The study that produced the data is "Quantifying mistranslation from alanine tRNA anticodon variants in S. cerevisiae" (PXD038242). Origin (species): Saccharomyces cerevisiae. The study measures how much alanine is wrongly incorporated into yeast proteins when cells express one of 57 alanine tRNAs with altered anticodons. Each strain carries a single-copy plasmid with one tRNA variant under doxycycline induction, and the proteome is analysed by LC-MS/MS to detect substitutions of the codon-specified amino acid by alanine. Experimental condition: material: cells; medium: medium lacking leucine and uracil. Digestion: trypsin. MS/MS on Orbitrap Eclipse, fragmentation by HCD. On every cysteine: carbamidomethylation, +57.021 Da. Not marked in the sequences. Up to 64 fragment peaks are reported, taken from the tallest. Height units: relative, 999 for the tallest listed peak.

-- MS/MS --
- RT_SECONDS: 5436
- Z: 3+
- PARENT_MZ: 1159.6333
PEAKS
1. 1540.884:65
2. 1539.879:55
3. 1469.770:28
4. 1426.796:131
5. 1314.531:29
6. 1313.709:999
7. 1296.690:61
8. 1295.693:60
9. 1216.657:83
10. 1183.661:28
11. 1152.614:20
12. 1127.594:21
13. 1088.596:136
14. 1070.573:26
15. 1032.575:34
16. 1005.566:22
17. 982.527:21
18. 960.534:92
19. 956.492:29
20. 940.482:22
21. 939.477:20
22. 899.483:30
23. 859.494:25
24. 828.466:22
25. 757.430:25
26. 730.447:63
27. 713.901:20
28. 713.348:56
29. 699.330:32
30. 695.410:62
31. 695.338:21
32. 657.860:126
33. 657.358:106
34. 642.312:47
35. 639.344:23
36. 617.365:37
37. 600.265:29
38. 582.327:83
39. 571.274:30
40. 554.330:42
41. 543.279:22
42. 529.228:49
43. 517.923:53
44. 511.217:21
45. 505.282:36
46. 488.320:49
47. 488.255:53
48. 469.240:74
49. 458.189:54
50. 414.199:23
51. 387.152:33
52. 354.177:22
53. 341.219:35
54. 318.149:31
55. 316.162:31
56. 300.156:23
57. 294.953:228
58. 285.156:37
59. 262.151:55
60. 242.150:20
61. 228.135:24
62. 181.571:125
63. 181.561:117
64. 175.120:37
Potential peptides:
1) AIDDGVAAVK(ac)GLM(ox)K(ac)PSGGK(ac)LLPGAGATEIELISR (90%)
Calculated monoisotopic mass: 3475.8596 Da
Intensity explained: 70%
From protein: T-complex protein 1 subunit theta (CCT8, P47079)
Stretches of unproven order: A1-D3, D4-V6, V9-K10, G11-K14, P15-K19, G23-A24, G25-A26
Annotation:
1313.709 y13
1088.596 y10
1426.796 y14
657.860 y13 2+ isotope
657.358 y13 2+
960.534 y8
1216.657 y12
582.327 int. PSGGK(ac)L
469.240 int. PSGGK(ac)
1540.884 y15 isotope
730.447 y6
1296.690 y13-NH3
1295.693 y13-H2O
713.348 b8
1539.879 y15
262.151 y2
488.255 int. K(ac)GLM(ox)
488.320 y4
642.312 b7
175.120 y1
617.365 y5
285.156 int. GGK(ac)
341.219 int. AVK(ac)
387.152 int. DDGV
318.149 int. M(ox)K(ac)
571.274 b6
1469.770 b14
859.494 y7
228.135 int. K(ac)G
300.156 b3
354.177 int. PGAGA
543.279 a6
982.527 b10
695.338 b8-H2O
242.150 int. VAA
713.901 y14 2+